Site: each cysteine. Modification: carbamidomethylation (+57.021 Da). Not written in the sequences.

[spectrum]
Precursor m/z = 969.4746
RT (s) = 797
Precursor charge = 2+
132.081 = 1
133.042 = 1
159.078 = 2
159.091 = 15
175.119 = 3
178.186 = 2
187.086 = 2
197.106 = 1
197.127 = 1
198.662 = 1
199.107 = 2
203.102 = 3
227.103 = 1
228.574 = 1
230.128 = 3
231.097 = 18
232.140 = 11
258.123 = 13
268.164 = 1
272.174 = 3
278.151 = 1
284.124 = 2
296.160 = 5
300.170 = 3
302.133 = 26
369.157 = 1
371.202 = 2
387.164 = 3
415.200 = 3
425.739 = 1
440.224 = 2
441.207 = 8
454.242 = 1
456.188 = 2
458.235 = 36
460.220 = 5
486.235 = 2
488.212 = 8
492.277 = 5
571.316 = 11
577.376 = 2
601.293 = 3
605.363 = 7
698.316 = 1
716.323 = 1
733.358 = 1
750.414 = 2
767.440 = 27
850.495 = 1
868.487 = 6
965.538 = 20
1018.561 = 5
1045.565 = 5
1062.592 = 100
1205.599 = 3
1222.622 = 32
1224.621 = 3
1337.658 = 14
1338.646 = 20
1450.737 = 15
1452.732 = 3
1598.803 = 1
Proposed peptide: TEAWLDCPPTPVLPEGR [very high]
Modifications: only the fixed ones | Molecular formula: C86H132N22O27S | Calculated mass: 1936.9353 Da | Precursor mass error: -0.3 ppm | Bonds covered: 13 of 16 | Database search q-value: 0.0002 | Measured neutral mass: 1936.935 Da
Assignments: immonium C(cam) at 133.042, immonium W at 159.091, y1 at 175.119, int PV at 197.127, int PT at 199.107, a2 at 203.102, int PE at 227.103, int AW-CO at 230.128, b2 at 231.097, y2 at 232.140, int AW at 258.123, int WL-CO at 272.174, int PPT-H2O at 278.151, b3-H2O at 284.124, int PPT at 296.160, int WL at 300.170, b3 at 302.133, int EAW-H2O at 369.157, int EAW at 387.164, int WLD at 415.200, y8-H2O 2+ at 425.739, y4-H2O at 440.224, y4-NH3 at 441.207, int CPPT at 456.188, y4 at 458.235, a4 at 460.220, int AWLD at 486.235, b4 at 488.212, int PPTPV at 492.277, y5 at 571.316, b5 at 601.293, int PPTPVL at 605.363, b6-H2O at 698.316, b6 at 716.323, y7-NH3 at 750.414, y7 at 767.440, y8 at 868.487, y9 at 965.538, y10-NH3 at 1045.565, y10 at 1062.592, y11-NH3 at 1205.599, y11 at 1222.622, y12 at 1337.658, y13 at 1450.737

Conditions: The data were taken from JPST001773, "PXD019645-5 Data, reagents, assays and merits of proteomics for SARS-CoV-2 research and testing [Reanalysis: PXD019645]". Protease: trypsin. Acquired on Orbitrap Fusion Lumos.